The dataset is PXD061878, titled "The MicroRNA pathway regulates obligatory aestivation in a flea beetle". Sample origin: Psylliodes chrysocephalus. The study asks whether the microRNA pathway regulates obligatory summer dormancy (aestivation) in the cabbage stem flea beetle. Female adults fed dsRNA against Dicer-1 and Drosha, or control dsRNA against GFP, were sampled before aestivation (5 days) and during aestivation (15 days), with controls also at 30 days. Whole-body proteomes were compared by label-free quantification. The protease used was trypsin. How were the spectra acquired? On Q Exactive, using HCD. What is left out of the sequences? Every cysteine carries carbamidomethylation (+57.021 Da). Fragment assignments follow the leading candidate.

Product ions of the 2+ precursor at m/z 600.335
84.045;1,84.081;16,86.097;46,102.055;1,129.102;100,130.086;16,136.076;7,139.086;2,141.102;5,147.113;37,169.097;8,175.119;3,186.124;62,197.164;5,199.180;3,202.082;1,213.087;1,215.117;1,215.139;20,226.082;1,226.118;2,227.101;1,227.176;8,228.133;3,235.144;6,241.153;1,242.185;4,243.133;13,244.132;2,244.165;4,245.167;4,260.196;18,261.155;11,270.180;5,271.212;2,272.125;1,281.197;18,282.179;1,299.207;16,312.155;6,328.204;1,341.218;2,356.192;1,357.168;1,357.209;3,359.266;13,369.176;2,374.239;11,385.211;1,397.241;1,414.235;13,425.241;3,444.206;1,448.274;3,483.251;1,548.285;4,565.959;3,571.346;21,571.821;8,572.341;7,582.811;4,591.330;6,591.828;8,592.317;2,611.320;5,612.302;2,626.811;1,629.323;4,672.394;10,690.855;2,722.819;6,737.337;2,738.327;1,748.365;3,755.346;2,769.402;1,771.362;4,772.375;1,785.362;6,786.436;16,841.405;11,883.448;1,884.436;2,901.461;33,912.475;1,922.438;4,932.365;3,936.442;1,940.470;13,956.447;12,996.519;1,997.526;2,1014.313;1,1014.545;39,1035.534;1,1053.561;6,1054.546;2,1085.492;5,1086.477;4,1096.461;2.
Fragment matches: 147.113 y1 | 260.196 y2 | 359.266 y3 | 571.346 y5 | 672.394 y6 | 786.436 y7 | 901.461 y8 | 1014.545 y9 | 571.821 y10++ | 186.124 b2 | 299.207 b3 | 414.235 b4 | 629.323 b6 | 841.405 b8 | 940.470 b9 | 1053.561 b10 | 129.102 y1-H2O | 130.086 y1-NH3 | 242.185 y2-H2O | 769.402 y7-NH3 | 385.211 y7-NH3++ | 883.448 y8-H2O | 884.436 y8-NH3 | 997.526 y9-NH3 | 169.097 b2-NH3 | 281.197 b3-H2O | 282.179 b3-NH3 | 611.320 b6-H2O | 612.302 b6-NH3 | 271.212 a3 | 912.475 a9 | 591.330 precursor-H2O++ | 213.087 PD internal | 312.155 PDV internal | 425.241 PDVI internal | 444.206 LDNT internal | 84.081 imm K-NH3 | 86.097 imm L/I | 591.828 precursor-H2O++ isotope
Peptide: GKLDNTPDVIK
Assignment confidence: 99%
Also possible: n/a
Intensity explained: 72% | Bonds covered: 9 of 10